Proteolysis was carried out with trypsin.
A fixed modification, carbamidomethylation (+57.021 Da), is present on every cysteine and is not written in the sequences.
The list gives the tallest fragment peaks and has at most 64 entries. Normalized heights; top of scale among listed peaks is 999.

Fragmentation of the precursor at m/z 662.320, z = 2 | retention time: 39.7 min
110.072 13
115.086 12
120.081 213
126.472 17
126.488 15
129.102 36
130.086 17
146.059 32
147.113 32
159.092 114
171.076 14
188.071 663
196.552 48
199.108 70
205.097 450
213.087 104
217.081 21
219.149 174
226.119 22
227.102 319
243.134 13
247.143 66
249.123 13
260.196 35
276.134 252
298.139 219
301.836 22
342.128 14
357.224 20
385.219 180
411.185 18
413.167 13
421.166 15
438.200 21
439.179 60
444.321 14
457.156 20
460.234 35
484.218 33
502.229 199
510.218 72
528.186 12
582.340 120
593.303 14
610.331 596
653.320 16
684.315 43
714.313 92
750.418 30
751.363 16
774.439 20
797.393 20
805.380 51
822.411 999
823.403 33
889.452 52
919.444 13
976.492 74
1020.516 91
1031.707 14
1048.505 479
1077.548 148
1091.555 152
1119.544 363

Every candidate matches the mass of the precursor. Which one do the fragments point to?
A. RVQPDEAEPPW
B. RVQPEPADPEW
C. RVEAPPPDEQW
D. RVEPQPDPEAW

D, namely RVEPQPDPEAW. How many b and y ions match? 2 for A, 4 for B, 3 for C and 10 for D.

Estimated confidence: 99%
What each peak is:
159.092	imm. W
199.108	int(EP-CO)
205.097	y1
213.087	int(PD)
226.119	int(PQ)
227.102	int(EP)
276.134	y2
298.139	int(PEA)
342.128	int(DPE)
357.224	a3
385.219	b3
413.167	int(DPEA)
438.200	int(PQPD)
439.179	int(PDPE)
460.234	b8++
484.218	y4-H2O
502.229	y4
510.218	int(PDPEA)
593.303	b5-NH3
610.331	b5
653.320	prec-H2O++
714.313	y6
805.380	b7-NH3
822.411	b7
1020.516	a9
1048.505	b9
1119.544	b10